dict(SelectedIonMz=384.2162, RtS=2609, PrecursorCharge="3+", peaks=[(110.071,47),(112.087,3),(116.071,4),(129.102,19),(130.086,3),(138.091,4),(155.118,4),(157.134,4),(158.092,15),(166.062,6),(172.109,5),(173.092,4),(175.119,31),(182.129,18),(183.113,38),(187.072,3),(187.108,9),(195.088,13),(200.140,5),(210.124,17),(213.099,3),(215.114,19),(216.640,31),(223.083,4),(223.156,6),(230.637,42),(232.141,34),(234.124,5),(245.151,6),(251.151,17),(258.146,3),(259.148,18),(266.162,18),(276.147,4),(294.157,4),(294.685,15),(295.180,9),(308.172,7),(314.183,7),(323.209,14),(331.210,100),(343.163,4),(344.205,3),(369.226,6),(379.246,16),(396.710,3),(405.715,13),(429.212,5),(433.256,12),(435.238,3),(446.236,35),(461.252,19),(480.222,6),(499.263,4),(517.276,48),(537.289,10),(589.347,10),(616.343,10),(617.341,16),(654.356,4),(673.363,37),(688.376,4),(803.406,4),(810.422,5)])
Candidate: QVIHGVADVGR, probability 99%
PTMs: none | Elemental formula: C49H83N17O15 | Monoisotopic mass: 1149.6255 Da | Error: +1.1 ppm | Bonds covered: 8 of 10 | Species: Mycobacterium tuberculosis | Order taken from the database: Q1-I3
Explained peaks:
H immonium 110.07
R-17 immonium 112.09
y1-17 158.09
y1 175.12
internal-AD 187.07
internal-HG 195.09
a2 200.14
b2-18 210.12
y2-17 215.11
internal-IH-28 223.16
b4-18^2 230.64
y2 232.14
internal-IH 251.15
b5-18^2 259.15
internal-HGV 294.16
internal-IHG 308.17
y3-17 314.18
b3-18 323.21
y3 331.21
internal-GVAD 343.16
y8-18^2 396.71
y8^2 405.72
y4-17 429.21
y4 446.24
b4-17 461.25
y5-18 499.26
y5 517.28
y6 616.34
b6-17 617.34
y7 673.36
b7-17 688.38
b8-17 803.41
y8 810.42

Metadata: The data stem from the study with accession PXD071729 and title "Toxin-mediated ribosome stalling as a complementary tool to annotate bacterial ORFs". organism=Mycobacterium tuberculosis H37Rv. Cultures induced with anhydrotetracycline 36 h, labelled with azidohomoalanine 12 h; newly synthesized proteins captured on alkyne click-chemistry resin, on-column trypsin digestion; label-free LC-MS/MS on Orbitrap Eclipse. Enzymatic digestion was performed using trypsin. Instrument | Orbitrap Eclipse.